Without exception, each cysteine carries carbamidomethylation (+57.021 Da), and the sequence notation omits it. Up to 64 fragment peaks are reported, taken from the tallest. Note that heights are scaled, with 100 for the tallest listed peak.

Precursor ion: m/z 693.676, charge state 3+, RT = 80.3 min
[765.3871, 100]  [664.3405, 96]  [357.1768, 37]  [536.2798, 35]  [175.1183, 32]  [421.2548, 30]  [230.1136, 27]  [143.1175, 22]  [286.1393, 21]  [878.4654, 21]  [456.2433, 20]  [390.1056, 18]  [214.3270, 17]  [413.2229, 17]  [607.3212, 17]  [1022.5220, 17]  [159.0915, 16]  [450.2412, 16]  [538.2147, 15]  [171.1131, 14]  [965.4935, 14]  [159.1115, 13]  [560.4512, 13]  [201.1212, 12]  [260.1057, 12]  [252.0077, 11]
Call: GIDALVVCGGDGSLTGADVFR, probability 98%
Modifications: only the fixed ones | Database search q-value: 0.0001 | Source protein: ATP-dependent 6-phosphofructokinase (ASPBRDRAFT_58280, A0A1L9U9F6) | Protein positions: 107-127 | Observed mass: 2078.006 Da | Stretches of unproven order: G1-I2, L5-D11, V19-F20
Peak labels:
[765.3871, 100] [y7]  [664.3405, 96] [y6]  [357.1768, 37] [b4]  [536.2798, 35] [y4]  [175.1183, 32] [y1]  [421.2548, 30] [y3]  [230.1136, 27] [internal-TGA]  [143.1175, 22] [a2]  [286.1393, 21] [b3]  [878.4654, 21] [y8]  [456.2433, 20] [?]  [390.1056, 18] [internal-CGGD]  [214.3270, 17] [?]  [413.2229, 17] [?]  [607.3212, 17] [y5]  [1022.5220, 17] [y10]  [159.0915, 16] [?]  [450.2412, 16] [?]  [538.2147, 15] [?]  [171.1131, 14] [b2]  [965.4935, 14] [y9]  [159.1115, 13] [?]  [560.4512, 13] [?]  [201.1212, 12] [internal-SL]  [260.1057, 12] [internal-VC]  [252.0077, 11] [?]

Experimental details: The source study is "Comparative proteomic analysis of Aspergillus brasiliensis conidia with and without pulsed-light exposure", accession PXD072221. Sample from Aspergillus brasiliensis CBS 101740. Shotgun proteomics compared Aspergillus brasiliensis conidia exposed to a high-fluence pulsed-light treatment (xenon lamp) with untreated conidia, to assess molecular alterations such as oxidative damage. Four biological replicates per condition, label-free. Sample conditions: strain: CBS 101740; material: conidia; treatment: untreated control; dose: 0 J/cm2. Protease: trypsin. Source instrument: Q Exactive HF.